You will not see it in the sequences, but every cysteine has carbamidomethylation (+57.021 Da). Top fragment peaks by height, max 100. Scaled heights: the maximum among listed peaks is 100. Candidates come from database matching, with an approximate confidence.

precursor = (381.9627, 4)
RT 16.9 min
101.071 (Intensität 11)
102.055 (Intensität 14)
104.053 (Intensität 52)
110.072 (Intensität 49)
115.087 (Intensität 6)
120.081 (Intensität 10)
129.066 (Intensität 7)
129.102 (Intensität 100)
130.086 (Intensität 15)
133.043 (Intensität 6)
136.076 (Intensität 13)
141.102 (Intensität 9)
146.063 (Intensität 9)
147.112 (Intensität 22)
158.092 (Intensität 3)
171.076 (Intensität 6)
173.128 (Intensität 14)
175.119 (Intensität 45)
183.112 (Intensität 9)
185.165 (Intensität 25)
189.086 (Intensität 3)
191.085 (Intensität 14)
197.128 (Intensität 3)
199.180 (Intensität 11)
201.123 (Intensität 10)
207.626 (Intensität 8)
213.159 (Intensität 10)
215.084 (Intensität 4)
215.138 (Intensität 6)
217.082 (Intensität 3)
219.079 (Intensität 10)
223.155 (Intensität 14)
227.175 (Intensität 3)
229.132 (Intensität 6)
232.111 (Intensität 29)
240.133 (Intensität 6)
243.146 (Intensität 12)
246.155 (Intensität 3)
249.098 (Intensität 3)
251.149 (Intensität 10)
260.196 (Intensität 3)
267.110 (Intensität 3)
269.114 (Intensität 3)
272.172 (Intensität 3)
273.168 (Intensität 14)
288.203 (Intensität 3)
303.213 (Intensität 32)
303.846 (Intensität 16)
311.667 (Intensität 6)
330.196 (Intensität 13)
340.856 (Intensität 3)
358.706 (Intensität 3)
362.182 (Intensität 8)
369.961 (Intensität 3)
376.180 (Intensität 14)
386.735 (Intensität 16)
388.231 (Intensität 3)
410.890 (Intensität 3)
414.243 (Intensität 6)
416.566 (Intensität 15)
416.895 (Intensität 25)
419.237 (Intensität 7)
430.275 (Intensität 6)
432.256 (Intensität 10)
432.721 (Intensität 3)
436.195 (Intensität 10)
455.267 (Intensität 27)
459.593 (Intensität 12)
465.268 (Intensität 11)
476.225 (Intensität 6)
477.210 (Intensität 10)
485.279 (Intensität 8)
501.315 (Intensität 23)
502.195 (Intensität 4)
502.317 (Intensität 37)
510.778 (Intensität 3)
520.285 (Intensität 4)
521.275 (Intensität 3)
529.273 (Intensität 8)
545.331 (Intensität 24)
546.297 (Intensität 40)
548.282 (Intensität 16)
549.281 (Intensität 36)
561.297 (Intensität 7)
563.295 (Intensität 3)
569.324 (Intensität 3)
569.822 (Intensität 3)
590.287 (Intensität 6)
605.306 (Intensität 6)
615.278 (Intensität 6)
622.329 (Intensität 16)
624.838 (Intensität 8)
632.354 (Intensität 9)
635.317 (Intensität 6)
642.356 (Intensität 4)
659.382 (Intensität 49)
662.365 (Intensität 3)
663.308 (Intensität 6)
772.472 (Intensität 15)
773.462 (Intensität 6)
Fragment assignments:
imm Q	101.07
imm E	102.06
imm M	104.05
imm H	110.07
y1-NH3	158.09
y1	175.12
y3-H2O++	207.63
y2	303.21
y7+++	303.85
y5++	330.20
y6++	386.74
y3-H2O	414.24
y3	432.26
y7++	455.27
y11+++	465.27
y8-H2O++	510.78
y4-NH3	529.27
y4	546.30
y9++	569.32
y9++ M+1	569.82
y10-NH3++	624.84
y5-NH3	642.36
y5	659.38
y6	772.47
Candidate peptides:
- MKQVEHILNEKR 99%
Mass error: -1.7 ppm; Explained intensity: 36%; Bond coverage: 9 of 11; Protein match: cAMP-dependent protein kinase catalytic subunit gamma (PRKACG, P22612); Position in protein: 83-94; Observed mass: 1523.822 Da

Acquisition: Sample species: Homo sapiens. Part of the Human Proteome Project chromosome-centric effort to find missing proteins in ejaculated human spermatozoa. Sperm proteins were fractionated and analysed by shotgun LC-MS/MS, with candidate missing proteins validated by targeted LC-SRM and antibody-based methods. Ejaculated human spermatozoa proteins fractionated and trypsin-digested; shotgun LC-MS/MS on Q Exactive instruments, with targeted LC-SRM and immunohistochemistry validation. Cleaved with trypsin. Fragmentation | HCD.